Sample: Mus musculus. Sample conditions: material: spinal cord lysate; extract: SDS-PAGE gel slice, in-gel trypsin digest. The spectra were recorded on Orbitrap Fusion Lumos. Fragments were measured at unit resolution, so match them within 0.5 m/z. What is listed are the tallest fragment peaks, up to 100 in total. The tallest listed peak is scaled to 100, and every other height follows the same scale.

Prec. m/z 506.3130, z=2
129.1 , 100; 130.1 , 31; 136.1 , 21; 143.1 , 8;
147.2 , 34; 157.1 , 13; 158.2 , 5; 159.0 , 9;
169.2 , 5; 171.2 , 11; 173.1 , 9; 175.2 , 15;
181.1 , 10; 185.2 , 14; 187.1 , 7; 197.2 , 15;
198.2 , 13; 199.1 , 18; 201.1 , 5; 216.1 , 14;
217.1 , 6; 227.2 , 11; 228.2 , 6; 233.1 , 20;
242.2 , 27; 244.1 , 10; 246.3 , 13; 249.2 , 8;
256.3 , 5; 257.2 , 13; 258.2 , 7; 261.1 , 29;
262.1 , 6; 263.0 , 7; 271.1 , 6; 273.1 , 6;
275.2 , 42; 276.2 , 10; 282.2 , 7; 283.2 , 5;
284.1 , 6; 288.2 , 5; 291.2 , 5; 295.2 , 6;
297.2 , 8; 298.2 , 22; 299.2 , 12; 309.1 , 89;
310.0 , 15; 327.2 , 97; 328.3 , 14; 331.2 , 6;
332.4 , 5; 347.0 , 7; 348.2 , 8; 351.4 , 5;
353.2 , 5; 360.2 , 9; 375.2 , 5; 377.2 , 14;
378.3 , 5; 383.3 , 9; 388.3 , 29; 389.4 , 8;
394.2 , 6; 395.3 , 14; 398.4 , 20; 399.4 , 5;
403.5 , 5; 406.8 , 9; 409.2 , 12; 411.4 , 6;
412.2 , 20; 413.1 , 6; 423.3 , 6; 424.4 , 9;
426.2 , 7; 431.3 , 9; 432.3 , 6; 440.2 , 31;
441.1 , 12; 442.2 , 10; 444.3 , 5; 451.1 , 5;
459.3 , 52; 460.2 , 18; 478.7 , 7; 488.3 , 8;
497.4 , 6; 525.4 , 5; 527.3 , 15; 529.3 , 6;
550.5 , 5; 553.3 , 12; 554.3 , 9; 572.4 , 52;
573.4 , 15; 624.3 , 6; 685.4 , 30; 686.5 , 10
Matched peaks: y1-18 = 129.1, y1 = 147.2, a2 = 171.2, b2-18 = 181.1, b2 = 199.1, y2-18 = 257.2, y2 = 275.2, b3-18 = 309.1, b3 = 327.2, y3 = 388.3, y3 13C = 389.4, b4-17 = 423.3, b4 = 440.2, b4 13C = 441.1, y4 = 459.3, y4 13C = 460.2, a5 = 525.4, b5 = 553.3, y5 = 572.4, y5 13C = 573.4, y6 = 685.4, y6 13C = 686.5
Candidates, best first:
- (-17.03)-QSQLLALKK	99%
Mods: ammonia loss on the N-terminus
Calculated mass: 1010.6124 Da
Mass error: -1.0 ppm